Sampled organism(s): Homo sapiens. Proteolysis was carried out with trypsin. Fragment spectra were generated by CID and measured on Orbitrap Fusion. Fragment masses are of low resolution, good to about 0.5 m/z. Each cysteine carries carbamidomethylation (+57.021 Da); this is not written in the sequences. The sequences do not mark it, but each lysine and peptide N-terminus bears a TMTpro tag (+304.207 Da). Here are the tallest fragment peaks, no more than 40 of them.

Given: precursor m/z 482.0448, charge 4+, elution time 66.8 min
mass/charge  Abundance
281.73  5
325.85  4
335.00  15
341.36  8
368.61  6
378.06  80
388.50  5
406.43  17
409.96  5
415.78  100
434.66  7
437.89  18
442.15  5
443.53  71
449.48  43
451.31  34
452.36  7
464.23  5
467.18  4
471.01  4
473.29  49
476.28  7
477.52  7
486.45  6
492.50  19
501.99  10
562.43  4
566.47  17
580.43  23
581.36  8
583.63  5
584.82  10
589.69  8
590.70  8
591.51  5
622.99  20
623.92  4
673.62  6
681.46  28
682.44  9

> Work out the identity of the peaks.
378.06 → b4^3
415.78 → b5^3
437.89 → b2^2
449.48 → b6^3
451.31 → y1
452.36 → y1 iso1
492.50 → b7^3
501.99 → b3^2
562.43 → y2-18
566.47 → b4^2
580.43 → y2
581.36 → y2 iso1
622.99 → b5^2
673.62 → b6^2
681.46 → y3
682.44 → y3 iso1

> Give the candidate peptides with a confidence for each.
HKQELTEK
Match confidence: 99%

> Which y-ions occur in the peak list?
y1, y2 and y3.

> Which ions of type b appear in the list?
b2, b3, b4, b5, b6 and b7.

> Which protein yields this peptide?
Rho-associated protein kinase 2 (ROCK2, O75116), residues 957 to 964.

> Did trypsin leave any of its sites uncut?
1, C-terminal to K2.